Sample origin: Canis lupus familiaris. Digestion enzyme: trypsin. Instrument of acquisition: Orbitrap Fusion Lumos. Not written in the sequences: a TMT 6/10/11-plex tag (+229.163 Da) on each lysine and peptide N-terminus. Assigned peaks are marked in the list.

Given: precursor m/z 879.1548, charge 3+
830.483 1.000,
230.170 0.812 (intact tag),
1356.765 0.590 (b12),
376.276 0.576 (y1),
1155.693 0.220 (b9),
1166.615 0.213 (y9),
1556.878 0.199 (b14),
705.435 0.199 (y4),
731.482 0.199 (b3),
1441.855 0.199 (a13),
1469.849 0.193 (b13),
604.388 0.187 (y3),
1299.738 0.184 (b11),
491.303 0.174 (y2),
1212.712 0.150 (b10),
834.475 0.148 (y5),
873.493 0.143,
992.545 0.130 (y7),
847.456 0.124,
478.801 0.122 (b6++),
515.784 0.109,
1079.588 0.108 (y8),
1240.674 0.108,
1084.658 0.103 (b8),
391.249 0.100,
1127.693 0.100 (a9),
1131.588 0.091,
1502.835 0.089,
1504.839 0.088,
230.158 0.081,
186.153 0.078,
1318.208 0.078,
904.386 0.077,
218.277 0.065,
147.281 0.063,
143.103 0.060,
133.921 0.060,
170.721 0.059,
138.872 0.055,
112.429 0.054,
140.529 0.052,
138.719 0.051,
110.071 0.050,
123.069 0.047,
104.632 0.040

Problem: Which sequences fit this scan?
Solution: GSKPGAAGAGSGLSSGTETLDK, probability 99%

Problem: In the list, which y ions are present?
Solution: y1, y2, y3, y4, y5, y7, y8 and y9.

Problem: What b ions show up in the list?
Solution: b3, b6, b8, b9, b10, b11, b12, b13 and b14.

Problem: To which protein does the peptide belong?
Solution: OTU domain-containing protein 7B (OTUD7B, A0A8C0MDW6), residues 529 to 550.

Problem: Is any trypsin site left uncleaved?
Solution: Missed cleavages: none.